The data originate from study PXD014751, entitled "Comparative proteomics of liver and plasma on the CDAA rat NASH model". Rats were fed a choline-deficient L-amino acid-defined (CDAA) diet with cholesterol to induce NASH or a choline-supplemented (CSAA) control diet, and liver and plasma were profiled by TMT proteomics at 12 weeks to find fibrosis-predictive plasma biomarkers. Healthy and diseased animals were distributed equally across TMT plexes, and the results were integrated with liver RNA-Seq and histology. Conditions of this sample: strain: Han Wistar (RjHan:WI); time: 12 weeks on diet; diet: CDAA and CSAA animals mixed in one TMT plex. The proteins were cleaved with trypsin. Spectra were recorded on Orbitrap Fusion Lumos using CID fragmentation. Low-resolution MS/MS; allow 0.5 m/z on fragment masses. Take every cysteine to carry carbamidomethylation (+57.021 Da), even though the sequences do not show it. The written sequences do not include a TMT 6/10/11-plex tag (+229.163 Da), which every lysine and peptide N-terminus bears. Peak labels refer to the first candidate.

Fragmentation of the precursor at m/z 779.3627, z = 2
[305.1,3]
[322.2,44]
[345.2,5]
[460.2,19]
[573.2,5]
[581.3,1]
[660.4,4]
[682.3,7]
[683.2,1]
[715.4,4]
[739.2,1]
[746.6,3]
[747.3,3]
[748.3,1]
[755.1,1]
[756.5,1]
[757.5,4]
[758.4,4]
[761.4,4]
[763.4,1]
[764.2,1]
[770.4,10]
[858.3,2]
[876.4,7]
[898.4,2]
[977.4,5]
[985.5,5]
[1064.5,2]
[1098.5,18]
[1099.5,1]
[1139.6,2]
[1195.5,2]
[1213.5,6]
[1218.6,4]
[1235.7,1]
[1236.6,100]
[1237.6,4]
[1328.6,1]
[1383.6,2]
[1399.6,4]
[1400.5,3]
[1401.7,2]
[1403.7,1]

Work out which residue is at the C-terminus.
The residue is arginine (R).

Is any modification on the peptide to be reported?
Nope.

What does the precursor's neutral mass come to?
Evaluating 2 × (m/z − 1.00728) gives 1556.711 Da.

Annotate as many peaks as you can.
305.1 y2-17
322.2 y2
345.2 b1
460.2 b2
573.2 b3
581.3 y5
660.4 b4
682.3 y6
683.2 y6 M+1
747.3 b5
748.3 b5 M+1
770.4 prec-18^2
858.3 b6-18
876.4 b6
898.4 y8
977.4 b7
985.5 y9
1064.5 b8
1098.5 y10
1099.5 y10 M+1
1195.5 y11-18
1213.5 y11
1218.6 b10-18
1236.6 b10
1237.6 b10 M+1
1383.6 b11

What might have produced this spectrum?
DDISSETSGDFR
ID confidence: firm

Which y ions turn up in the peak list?
y2, y5, y6, y8, y9, y10 and y11.